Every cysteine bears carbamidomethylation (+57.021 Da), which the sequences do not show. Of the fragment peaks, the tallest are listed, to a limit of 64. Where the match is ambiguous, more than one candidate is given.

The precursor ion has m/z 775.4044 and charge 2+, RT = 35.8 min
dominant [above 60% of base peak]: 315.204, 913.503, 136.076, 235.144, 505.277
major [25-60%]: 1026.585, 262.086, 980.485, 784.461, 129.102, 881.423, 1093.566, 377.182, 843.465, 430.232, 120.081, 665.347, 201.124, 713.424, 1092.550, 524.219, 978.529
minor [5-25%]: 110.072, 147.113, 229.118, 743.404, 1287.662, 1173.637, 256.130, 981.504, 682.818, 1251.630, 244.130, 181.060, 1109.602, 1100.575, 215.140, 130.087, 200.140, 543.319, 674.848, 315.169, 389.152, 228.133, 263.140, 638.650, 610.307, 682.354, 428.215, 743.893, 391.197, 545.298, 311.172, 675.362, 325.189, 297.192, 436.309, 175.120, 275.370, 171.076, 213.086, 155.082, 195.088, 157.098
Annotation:
147.113 y1
315.204 y3
430.232 y4
543.319 y5
713.424 y7
784.461 y8
913.503 y9
1026.585 y10
1173.637 y11
1287.662 y12
263.140 b2
377.182 b3
524.219 b4
129.102 y1-18
130.087 y1-17
200.140 y2-18
201.124 y2-17
297.192 y3-18
505.277 y10-17^2
235.144 a2
743.404 prec-64^2
213.086 DP internal
229.118 ID internal
262.086 NM[Oxidation] internal
136.076 Imm-Y
Candidate sequences:
#1 YVNM[Oxidation]IEAGIIDPAK [99%]
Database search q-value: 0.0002 | From protein: Chaperonin GroEL (groL, B0MGN8) | Residues: 484-497 | Organism: Anaerostipes caccae

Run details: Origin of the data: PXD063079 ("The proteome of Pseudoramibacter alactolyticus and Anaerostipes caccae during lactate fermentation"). The study covers Anaerostipes caccae and Pseudoramibacter alactolyticus. Sample conditions: material: cells; time: mid-exponential phase. Digestion was done with trypsin. Tandem mass spectra were obtained on Q Exactive by means of HCD fragmentation.